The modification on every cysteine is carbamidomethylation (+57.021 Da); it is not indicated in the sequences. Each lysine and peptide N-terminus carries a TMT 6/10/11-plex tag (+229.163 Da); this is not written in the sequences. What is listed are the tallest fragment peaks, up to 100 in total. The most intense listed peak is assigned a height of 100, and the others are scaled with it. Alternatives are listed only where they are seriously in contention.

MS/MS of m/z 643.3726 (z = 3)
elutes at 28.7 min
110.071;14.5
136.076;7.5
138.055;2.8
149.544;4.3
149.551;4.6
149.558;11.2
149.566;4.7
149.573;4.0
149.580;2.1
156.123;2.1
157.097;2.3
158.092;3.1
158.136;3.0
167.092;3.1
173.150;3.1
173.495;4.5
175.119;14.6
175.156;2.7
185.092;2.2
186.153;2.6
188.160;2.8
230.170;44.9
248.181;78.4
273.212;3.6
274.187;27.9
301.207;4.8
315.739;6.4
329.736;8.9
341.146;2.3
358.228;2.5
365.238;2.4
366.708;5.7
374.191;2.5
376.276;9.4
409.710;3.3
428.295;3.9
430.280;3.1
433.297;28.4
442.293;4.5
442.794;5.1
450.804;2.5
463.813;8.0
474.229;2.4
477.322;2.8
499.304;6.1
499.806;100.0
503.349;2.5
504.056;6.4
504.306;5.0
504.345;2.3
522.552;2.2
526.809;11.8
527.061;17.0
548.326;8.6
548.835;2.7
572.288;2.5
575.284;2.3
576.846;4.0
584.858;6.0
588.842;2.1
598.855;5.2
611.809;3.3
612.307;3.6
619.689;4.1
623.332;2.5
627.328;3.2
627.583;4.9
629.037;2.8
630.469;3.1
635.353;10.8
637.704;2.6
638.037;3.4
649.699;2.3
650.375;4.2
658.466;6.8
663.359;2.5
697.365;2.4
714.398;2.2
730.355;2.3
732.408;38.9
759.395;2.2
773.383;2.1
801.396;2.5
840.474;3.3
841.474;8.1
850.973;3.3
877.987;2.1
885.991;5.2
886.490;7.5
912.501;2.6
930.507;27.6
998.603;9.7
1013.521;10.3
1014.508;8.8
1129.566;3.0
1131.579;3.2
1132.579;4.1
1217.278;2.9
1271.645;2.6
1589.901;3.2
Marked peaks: 376.276 (y1 +K), 433.297 (y2 +G), 548.326 (y3 +D), 635.353 (y4 +S), 732.408 (y5 +P), 366.708 (y5++), 930.507 (y7 +PT), 301.207 (b1 +A), 658.466 (b2 +K), 329.736 (b2++), 442.293 (b4++ +PQ), 998.603 (b5 +D), 499.806 (b5++), 598.855 (b7++ +PT), 714.398 (y5-H2O), 912.501 (y7-H2O), 273.212 (a1), 630.469 (a2), 637.704 (precursor-NH3+++), 341.146 (int PQD), 230.170 (tag ion), 638.037 (precursor-NH3+++ 13C)
Proposed sequence: AKPQDPTPSDGK, near certain
Error: -1.2 ppm
Explained intensity: 43%
Bond coverage: 9 of 11
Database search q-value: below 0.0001

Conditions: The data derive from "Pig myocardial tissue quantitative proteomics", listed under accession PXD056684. Organism: Sus scrofa domesticus. Sample details: strain: Large White; material: myocardial tissue. The sample was digested using trypsin. MS2 spectra: HCD, acquired on Orbitrap Fusion.